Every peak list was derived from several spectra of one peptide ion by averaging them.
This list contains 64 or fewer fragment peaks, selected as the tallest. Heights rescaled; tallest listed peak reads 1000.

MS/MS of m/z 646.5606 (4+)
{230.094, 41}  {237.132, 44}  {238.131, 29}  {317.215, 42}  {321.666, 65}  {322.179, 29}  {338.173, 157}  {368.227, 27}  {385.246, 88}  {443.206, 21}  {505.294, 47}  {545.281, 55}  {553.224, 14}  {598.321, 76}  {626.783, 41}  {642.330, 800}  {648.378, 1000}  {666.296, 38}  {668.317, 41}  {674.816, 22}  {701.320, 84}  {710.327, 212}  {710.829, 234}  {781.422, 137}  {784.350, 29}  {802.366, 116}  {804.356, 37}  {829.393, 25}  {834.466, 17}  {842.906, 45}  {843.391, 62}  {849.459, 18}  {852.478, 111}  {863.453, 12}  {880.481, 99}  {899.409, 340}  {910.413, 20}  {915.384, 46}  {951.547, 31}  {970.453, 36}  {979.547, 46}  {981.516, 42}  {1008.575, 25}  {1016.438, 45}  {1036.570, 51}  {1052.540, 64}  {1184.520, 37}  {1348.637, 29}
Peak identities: y(3) 385.246; y(4) 545.281; y(5) 642.330; y(5)++ 321.666; y(6) 802.366; y(7) 899.409; y(8) 970.453; b(2) 237.132; b(3) 338.173; b(6) 666.296; b(8) 910.413; b(12) 1348.637; b(12)++ 674.816; b(13)++ 710.327; b(16)++ 842.906; y(3)-NH3 368.227; b(13)-H2O++ 701.320; b(13)++ iso1 710.829
Best match: VHTPAC(cam)PFFGHPAPPAPC(cam)PC(cam)PLR (0.99)
Monoisotopic mass: 2582.2133 Da
Explained intensity: 51%
Bond coverage: 12 of 22

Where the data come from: The sample was obtained from Zea mays. Dissociation method: CID.